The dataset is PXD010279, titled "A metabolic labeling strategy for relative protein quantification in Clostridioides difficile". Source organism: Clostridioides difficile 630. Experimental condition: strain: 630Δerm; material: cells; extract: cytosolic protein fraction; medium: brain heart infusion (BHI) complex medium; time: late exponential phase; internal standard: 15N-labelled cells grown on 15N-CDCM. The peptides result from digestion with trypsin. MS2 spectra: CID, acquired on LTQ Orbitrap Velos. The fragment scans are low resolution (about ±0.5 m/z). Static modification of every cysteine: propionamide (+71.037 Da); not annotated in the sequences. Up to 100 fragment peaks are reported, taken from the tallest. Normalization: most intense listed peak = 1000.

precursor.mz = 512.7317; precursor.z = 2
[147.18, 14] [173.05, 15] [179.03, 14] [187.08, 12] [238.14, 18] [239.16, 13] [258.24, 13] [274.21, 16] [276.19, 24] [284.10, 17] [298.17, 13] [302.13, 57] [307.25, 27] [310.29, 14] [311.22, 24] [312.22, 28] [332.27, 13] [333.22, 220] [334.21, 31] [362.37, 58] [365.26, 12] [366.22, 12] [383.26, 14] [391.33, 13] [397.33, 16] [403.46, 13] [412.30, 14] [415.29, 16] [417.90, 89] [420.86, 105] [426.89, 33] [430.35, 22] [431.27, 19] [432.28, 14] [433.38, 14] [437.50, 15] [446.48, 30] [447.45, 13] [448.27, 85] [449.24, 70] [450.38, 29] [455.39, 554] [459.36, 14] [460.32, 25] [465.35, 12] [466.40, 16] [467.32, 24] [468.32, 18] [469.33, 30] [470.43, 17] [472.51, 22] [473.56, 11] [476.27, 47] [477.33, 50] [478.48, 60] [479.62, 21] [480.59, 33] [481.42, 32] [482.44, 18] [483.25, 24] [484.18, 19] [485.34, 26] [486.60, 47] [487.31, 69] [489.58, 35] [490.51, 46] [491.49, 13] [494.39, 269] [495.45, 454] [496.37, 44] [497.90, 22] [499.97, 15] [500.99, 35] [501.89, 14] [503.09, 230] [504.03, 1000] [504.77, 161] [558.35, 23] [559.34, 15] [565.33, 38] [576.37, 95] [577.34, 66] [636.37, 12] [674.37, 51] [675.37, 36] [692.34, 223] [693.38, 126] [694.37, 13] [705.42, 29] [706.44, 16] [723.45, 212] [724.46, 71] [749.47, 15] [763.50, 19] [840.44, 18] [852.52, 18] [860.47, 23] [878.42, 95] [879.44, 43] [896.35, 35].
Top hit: N(+0.98)GEFKDGEK - secure
Elemental formula: C43H65N11O18
Matched intensity: 53%
Residues whose order the peaks leave open: G2-E3
Fragment annotation:
| m/z | ion |
|---|---|
| 276.19 | y2 |
| 302.13 | b3 |
| 333.22 | y3 |
| 417.90 | y7-H2O^2 |
| 430.35 | y4-H2O |
| 448.27 | y4 |
| 449.24 | b4 |
| 450.38 | b4 isotope |
| 455.39 | y8^2 |
| 504.03 | precursor-H2O^2 |
| 558.35 | y5-H2O |
| 576.37 | y5 |
| 577.34 | b5 |
| 674.37 | b6-H2O |
| 692.34 | b6 |
| 693.38 | b6 isotope |
| 705.42 | y6-H2O |
| 723.45 | y6 |
| 724.46 | y6 isotope |
| 860.47 | b8-H2O |
| 878.42 | b8 |
| 879.44 | b8 isotope |